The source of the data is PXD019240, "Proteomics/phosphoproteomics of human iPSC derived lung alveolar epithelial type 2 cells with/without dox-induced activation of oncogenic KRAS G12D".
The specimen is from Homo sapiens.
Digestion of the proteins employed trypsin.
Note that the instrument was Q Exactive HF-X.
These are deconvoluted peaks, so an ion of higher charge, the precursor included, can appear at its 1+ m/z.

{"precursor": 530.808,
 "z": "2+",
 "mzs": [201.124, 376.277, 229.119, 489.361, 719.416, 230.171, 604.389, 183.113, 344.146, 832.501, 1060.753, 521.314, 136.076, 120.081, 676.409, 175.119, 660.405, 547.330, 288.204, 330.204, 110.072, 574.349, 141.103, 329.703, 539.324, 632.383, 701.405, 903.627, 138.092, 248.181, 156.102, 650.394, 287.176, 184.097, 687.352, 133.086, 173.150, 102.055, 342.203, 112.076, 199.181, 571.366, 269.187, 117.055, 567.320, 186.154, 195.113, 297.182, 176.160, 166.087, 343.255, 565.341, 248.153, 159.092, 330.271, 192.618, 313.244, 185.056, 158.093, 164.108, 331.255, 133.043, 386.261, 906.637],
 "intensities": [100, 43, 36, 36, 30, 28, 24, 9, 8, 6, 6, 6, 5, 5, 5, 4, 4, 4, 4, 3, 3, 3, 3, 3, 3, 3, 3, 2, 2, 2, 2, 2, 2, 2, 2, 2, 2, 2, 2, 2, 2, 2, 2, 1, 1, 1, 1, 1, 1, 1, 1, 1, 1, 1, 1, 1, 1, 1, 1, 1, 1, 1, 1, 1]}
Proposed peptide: DLIDDLK[+229.1629] - 50%; DLLDDLK[+229.1629] - 50%
I/L variants: identical fragment masses.
Precursor neutral mass: 1059.601 Da
Peak assignments (best match): 201.124 (a2), 229.119 (b2), 230.171 (tag ion), 342.203 (b3), 344.146 (int(IDD)), 376.277 (y1), 489.361 (y2), 604.389 (y3), 701.405 (y4-H2O), 719.416 (y4), 832.501 (y5)